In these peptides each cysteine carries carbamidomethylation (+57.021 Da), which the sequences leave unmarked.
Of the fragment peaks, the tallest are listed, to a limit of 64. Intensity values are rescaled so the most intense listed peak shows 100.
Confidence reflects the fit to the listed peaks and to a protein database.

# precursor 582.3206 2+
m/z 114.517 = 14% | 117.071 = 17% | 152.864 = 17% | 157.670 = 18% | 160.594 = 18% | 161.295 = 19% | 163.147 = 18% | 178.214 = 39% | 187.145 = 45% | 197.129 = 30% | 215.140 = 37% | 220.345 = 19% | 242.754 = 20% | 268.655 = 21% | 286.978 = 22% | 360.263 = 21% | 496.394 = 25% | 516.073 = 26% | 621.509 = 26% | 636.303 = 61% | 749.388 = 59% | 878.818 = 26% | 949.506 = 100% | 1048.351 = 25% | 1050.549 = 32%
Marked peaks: y8 (949.506), y5 (636.303), y6 (749.388), a2 (187.145), b2 (215.140), y9 (1050.549), b2-H2O (197.129)
Top candidate: ITSIISICEK
Probability: 0.90
Chemical formula: C50H90N12O17S
Monoisotopic mass: 1162.6268 Da
Mass error: -0.1 ppm
Bond coverage: 4 of 9
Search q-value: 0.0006
Taxon: Plasmodium berghei
Measured neutral mass: 1162.627 Da
Residues whose order the peaks leave open: S3-I4, S6-K10

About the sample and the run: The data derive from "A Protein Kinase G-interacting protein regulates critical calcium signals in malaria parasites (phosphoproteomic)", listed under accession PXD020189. The material is from Plasmodium berghei ANKA. Recorded for this sample: strain: ANKA. The digestion used trypsin. Acquisition instrument: Orbitrap Fusion Lumos.